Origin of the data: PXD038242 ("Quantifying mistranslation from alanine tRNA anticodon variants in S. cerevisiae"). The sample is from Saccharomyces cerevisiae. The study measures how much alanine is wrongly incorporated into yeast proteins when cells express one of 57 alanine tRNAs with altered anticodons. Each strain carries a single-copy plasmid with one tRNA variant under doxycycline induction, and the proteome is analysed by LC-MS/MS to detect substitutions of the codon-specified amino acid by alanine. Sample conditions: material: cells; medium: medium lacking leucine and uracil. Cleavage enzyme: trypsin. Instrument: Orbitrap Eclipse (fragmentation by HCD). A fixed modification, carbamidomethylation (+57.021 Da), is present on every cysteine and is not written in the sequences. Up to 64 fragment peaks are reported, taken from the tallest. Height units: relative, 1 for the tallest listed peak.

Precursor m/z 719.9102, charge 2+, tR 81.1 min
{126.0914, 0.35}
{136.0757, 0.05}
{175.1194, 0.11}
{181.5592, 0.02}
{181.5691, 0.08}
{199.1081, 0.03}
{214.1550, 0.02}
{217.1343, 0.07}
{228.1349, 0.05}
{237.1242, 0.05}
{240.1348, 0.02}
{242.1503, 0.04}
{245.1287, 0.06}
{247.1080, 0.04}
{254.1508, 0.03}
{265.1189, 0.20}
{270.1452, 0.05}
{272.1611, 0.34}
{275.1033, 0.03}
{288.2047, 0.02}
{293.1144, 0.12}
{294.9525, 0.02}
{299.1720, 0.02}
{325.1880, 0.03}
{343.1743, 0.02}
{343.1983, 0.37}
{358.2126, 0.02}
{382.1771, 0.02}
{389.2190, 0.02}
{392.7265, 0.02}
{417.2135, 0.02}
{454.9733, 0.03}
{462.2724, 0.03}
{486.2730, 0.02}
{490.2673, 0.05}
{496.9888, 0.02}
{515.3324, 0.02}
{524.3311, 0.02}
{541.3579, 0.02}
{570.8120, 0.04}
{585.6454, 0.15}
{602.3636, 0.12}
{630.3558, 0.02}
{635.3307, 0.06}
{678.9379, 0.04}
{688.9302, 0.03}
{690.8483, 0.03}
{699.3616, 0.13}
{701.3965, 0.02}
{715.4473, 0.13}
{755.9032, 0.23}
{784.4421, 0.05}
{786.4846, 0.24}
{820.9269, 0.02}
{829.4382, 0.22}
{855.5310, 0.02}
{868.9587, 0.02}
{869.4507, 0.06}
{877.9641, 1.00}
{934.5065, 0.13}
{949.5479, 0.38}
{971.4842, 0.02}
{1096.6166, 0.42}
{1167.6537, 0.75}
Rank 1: TK(+42.01)AFYALSNLIR
Certainty: strong, 95%
Competing matches: none
PTMs: acetylation on K2 | Formula: C67H107N17O18 | Cleavages seen: 9 of 11 | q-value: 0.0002 | Species: Saccharomyces cerevisiae | Precursor neutral mass: 1437.806 Da
Matched peaks: y1 (175.1194), y2 (288.2047), y4 (515.3324), y5 (602.3636), y6 (715.4473), y7 (786.4846), y8 (949.5479), y9 (1096.6166), y10 (1167.6537), b2 (272.1611), b3 (343.1983), b4 (490.2673), b2-H2O (254.1508), b3-H2O (325.1880), a4 (462.2724), int(K(+42.01)A-CO) (214.1550), int(NL) (228.1349), int(K(+42.01)A) (242.1503), int(AFY) (382.1771), int(K(+42.01)AF) (389.2190), imm(K(ac)-NH3) (126.0914), imm(Y) (136.0757)